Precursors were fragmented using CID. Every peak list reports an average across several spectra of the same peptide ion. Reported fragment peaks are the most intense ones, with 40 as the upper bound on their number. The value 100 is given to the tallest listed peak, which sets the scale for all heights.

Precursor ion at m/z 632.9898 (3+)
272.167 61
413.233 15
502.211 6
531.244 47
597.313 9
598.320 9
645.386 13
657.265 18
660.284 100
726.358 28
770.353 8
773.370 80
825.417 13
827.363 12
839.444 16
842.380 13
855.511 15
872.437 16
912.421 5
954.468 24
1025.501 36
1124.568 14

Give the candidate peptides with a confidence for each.
LALDPSELDAVLEGSDPR, 0.99

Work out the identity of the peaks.
m/z 272.167: y2
m/z 413.233: b4
m/z 531.244: y5
m/z 597.313: b6
m/z 660.284: y6
m/z 726.358: b7
m/z 773.370: y7
m/z 839.444: b8
m/z 872.437: y8
m/z 954.468: b9
m/z 1025.501: b10
m/z 1124.568: b11

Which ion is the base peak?
At m/z 660.284: y6, corresponding to the last 6 residues (EGSDPR), charge 1+.

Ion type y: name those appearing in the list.
y2, y5, y6, y7 and y8.

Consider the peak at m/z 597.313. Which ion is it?
m/z 597.313 corresponds to b6, i.e. the first 6 residues (LALDPS), charge 1+.